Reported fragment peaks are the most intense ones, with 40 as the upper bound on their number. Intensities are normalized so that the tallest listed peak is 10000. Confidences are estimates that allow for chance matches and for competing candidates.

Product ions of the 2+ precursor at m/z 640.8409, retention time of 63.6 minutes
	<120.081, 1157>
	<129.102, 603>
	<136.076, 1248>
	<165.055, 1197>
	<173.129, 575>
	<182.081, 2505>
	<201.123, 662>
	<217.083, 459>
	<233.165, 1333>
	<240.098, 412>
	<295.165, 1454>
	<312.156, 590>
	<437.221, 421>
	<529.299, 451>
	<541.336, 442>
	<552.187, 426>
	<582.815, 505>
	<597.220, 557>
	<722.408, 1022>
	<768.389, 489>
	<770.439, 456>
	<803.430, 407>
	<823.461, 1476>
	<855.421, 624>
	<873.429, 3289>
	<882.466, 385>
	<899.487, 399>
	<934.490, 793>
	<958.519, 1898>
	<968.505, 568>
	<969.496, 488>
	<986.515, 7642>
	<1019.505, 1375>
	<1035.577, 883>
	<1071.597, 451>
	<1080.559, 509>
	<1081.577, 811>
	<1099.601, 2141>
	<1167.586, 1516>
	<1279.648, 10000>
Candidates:
- ISEQTGKELLY 0.99
Modified residues: none; Theoretical neutral mass: 1279.6660 Da; Error: +1.0 ppm; Taxon: Homo sapiens; Neutral mass: 1279.667 Da
Peak identities: {"immonium Y": 136.076, "a2": 173.129, "y1": 182.081, "b2": 201.123, "internal SE": 217.083, "y2": 295.165, "b3-H2O": 312.156, "b8 2+": 437.221, "y6": 722.408, "y7": 823.461, "b8-H2O": 855.421, "b8": 873.429, "y8-NH3": 934.490, "a9": 958.519, "b9-H2O": 968.505, "b9-NH3": 969.496, "b9": 986.515, "y9": 1080.559, "b10": 1099.601, "y10": 1167.586}

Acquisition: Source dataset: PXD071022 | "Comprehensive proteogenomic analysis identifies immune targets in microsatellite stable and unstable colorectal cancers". The material is from Homo sapiens. Proteolytic digestion was not part of the sample preparation. Source instrument: Orbitrap Ascend.